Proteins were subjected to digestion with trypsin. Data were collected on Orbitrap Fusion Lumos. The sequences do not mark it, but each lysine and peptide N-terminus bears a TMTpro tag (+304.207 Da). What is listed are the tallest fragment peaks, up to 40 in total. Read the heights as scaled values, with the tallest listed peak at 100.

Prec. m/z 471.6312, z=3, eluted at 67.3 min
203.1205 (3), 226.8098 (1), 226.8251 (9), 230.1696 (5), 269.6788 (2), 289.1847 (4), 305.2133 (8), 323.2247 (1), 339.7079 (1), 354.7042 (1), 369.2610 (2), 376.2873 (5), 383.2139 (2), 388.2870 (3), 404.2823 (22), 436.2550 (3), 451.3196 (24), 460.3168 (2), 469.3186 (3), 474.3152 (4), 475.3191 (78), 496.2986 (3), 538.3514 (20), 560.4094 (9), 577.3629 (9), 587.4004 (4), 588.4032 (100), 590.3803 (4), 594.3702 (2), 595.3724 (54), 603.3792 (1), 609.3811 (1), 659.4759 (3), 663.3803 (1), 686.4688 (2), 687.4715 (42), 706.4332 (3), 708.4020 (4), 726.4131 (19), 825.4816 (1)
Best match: VAIVMGSK
Conf.: confident, 99%
Mods: only the fixed ones | Monoisotopic mass: 1411.8718 Da | Precursor mass error: -0.0 ppm | Cleavages seen: 7 of 7 | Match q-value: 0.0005 | Measured neutral mass: 1411.872 Da
Matched peaks:
588.40,b3
475.32,b2
595.37,y3
687.47,b4
451.32,y1
404.28,b1
538.35,y2
726.41,y4
560.41,a3
577.36,y3-H2O
305.21,cleaved tag
376.29,a1
708.40,y4-H2O
289.18,y3-H2O(2+)
659.48,a4
496.30,y7-H2O(2+)
269.68,y2(2+)
354.70,y4-H2O(2+)
825.48,y5